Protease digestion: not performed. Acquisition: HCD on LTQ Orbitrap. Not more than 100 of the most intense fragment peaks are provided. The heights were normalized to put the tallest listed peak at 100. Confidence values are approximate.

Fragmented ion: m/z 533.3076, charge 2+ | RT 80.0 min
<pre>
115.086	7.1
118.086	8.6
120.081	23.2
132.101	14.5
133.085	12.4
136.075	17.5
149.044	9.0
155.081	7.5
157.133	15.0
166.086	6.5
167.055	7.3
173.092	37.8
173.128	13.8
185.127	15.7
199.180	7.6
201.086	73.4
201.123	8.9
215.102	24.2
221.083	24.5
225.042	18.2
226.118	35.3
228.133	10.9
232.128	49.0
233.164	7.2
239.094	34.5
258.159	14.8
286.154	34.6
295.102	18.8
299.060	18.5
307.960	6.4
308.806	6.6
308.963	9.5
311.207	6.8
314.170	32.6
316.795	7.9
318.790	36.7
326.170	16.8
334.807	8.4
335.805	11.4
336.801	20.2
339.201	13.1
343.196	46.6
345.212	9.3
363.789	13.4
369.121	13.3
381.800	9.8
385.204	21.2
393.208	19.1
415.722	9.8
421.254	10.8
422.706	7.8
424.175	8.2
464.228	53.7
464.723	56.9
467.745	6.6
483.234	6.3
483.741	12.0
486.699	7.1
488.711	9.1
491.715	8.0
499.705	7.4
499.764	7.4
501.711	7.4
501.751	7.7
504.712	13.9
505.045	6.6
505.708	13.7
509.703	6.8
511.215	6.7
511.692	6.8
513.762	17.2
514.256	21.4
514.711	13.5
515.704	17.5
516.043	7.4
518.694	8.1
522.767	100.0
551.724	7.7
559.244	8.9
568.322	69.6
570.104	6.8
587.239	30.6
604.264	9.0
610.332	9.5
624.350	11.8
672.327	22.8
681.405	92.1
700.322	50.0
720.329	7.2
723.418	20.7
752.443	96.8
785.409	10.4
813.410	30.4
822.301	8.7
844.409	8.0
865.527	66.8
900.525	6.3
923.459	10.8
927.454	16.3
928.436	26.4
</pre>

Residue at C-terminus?
Residue: phenylalanine (F).

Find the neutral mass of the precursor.
Evaluating 2 × (m/z − 1.00728) gives 1064.601 Da.

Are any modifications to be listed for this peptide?
No, none to report.

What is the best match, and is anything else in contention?
AELAIFRVF
P(correct): 99%

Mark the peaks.
imm F at 120.081; y1 at 166.086; a2 at 173.092; b2 at 201.086; b3 at 314.170; b4 at 385.204; y3 at 421.254; y4 at 568.322; y5 at 681.405; y6 at 752.443; y7 at 865.527; b8 at 900.525

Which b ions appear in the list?
b2, b3, b4 and b8.

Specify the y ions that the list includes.
y1, y3, y4, y5, y6 and y7.

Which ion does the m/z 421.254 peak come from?
Identity of m/z 421.254: y3 - the last 3 residues (RVF), charge 1+.

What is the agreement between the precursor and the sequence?
The error is -1.1 ppm, given a calculated m/z of 533.3082.